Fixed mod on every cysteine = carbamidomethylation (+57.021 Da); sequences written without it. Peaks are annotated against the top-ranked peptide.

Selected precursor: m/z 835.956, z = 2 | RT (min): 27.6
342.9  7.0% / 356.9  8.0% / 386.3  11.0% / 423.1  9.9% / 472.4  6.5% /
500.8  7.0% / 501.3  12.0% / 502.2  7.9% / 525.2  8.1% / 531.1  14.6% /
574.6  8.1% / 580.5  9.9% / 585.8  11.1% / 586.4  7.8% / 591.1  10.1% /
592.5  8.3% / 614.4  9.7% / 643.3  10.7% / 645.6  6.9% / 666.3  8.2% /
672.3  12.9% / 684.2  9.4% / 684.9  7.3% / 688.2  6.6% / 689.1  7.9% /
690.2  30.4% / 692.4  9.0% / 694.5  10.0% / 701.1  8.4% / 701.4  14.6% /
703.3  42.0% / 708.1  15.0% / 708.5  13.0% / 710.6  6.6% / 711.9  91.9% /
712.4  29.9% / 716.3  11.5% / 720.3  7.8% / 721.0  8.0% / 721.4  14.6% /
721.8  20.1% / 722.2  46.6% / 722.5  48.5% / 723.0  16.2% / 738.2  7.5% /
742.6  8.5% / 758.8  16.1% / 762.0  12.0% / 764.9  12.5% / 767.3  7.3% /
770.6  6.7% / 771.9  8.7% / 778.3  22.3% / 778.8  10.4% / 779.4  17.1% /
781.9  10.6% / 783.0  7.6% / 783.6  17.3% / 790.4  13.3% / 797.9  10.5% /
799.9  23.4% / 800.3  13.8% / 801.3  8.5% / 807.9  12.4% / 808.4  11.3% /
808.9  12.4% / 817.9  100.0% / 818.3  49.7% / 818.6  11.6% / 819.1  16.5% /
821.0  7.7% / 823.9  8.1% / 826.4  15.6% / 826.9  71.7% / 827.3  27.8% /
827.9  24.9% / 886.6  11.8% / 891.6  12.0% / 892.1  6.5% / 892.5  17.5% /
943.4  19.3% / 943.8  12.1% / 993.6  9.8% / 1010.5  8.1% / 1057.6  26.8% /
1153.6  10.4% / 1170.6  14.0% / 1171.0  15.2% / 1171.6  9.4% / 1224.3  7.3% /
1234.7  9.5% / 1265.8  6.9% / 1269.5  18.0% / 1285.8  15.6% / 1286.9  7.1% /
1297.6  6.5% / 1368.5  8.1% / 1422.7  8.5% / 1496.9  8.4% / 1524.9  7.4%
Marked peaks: y12^2 = 711.9, precursor-H2O^2 = 826.9, y9 = 1057.6, y8 = 943.4, b11 = 1269.5, y11 = 1285.8, y4 = 531.1, y10 = 1170.6, b4 = 501.3, y7 = 886.6, y10^2 = 585.8, b3 = 386.3, y11^2 = 643.3, y10-NH3 = 1153.6, b5 = 614.4, y12 = 1422.7, b13 = 1496.9, b12 = 1368.5, b7-H2O = 767.3, b12^2 = 684.9, y11 M+1 = 1286.9, y8^2 = 472.4
Putative peptide: TFHDLNGKQVEVKR
Estimated confidence: 99%
Chemical formula: C73H119N23O22
Monoisotopic mass: 1669.8900 Da
Matched intensity: 26%
Precursor neutral mass: 1669.897 Da
Order taken from the database: T1-F2, K8-V10

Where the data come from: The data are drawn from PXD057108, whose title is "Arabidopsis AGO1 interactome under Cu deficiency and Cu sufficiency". Origin (species): Arabidopsis thaliana. Sample conditions: strain: Col-0; material: seedlings; time: 12 days growth; extract: Strep-Tactin affinity purification of TST-AGO1 complexes. Proteins were digested with trypsin. Mass spectrometer: Orbitrap Fusion. Fragmentation method: CID. Fragment tolerance: 0.5 m/z.